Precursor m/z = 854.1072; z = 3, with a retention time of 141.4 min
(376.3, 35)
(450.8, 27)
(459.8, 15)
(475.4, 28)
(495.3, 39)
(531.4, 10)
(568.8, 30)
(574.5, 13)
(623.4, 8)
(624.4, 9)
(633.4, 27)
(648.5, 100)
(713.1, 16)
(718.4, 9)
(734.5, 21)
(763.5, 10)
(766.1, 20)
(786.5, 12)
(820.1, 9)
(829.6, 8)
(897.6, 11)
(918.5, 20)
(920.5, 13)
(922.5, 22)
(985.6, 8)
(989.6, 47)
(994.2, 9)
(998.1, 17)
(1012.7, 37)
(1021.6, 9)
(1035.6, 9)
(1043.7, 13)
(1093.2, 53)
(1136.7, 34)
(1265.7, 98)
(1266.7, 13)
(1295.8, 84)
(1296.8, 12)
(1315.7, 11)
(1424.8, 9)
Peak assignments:
648.5,y9^2
1265.7,b11
1295.8,y9
1093.2,b19^2
989.6,b9
495.3,b9^2
1012.7,y6
376.3,y1
1136.7,b10
568.8,b10^2
475.4,y2
633.4,b11^2
734.5,y4
918.5,b8
766.1,b14-18^2
713.1,y10^2
459.8,b8^2
1266.7,b11 iso1
1043.7,b18^2
574.5,y3
786.5,y11^2
1296.8,y9 iso1
897.6,y5
531.4,b3
624.4,b11-18^2
1424.8,y10
994.2,b17^2
829.6,b7-18
Suggested sequence: (+229.16)-N(+0.98)SVTGGTAAFEPSVDYC(+57.02)VVK(+229.16)
Confidence: highly likely
Modified residues: a TMT 6/10/11-plex tag on the N-terminus, deamidation on N1, carbamidomethylation on C17 and a TMT 6/10/11-plex tag on K20
Mass error: +2.5 ppm
Matched intensity: 85%
Cleavages seen: 11 of 19
Protein match: Multifunctional protein CAD (CAD, P27708)
Position in protein: 720-739
Organism: Homo sapiens
Observed mass: 2559.300 Da

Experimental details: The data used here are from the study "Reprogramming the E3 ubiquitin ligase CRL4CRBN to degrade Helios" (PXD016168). Derived from Homo sapiens. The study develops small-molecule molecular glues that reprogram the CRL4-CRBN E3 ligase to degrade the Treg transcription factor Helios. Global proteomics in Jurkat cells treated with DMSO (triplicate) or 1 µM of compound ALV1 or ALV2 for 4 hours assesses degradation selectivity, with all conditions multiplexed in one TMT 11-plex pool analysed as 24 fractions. Sample conditions: run type: fraction series; strain: Jurkat; material: cells; health: T-cell acute lymphoblastic leukemia cell line; time: 4 hours; tmt channels: vehicle (DMSO) x3, ALV1 1 µM, ALV2 1 µM; fraction: 11. Digestion enzyme: trypsin. Instrument: Orbitrap Fusion Lumos; fragmentation: CID. The fragment scans are low resolution (about ±0.5 m/z).